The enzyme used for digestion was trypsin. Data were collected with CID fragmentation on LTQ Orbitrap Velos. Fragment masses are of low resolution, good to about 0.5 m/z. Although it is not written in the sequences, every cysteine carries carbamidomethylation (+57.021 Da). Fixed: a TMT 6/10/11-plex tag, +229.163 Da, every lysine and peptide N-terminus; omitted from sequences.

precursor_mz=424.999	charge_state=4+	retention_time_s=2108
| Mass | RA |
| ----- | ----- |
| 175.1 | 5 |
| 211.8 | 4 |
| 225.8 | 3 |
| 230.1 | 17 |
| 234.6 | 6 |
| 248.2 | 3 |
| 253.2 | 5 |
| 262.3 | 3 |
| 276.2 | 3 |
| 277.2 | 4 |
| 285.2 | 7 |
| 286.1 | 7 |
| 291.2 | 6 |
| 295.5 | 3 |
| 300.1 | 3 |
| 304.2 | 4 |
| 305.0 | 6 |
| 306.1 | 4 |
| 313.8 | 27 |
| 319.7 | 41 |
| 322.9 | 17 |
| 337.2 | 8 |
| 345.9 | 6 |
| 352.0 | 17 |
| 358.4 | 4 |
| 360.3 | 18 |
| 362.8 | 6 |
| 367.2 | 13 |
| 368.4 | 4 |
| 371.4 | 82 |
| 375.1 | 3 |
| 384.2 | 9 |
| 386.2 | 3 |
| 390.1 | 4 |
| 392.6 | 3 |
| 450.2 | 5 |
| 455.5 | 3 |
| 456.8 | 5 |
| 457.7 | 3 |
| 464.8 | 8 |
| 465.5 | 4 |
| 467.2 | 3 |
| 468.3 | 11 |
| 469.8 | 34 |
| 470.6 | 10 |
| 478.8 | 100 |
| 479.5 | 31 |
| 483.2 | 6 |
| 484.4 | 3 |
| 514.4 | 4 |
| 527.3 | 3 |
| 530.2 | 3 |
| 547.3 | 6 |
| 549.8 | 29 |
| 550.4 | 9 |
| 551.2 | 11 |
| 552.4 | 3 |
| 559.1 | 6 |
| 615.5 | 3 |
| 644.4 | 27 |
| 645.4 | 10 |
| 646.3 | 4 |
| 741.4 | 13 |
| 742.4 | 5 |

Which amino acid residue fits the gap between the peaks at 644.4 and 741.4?
Observed 97.0, residue mass 97.1, matched to proline (P).

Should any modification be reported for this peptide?
No, nothing to report.

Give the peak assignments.
y1 +R 175.1
y4 +QLM 547.3
y5 +P 644.4
y5^2 322.9
y6 +P 741.4
y6^2 371.4
y7^2 +K 549.8
b2 +HT 468.3
b4^2 +MK 478.8
b5^2 +P 527.3
b5^3 352.0
b6^3 +P 384.2
b8^3 +QL 464.8
y4-17 530.2
b2-18 450.2
b1 or y7^3 367.2
y5 13C 645.4
y6 13C 742.4

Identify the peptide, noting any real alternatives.
HTMKPPQLMR - very strong, 99%

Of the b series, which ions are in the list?
b2, b4, b5, b6 and b8.

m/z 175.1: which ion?
m/z 175.1 is identified as y1, representing the last residue (R), charge 1+.

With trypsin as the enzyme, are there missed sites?
There are none.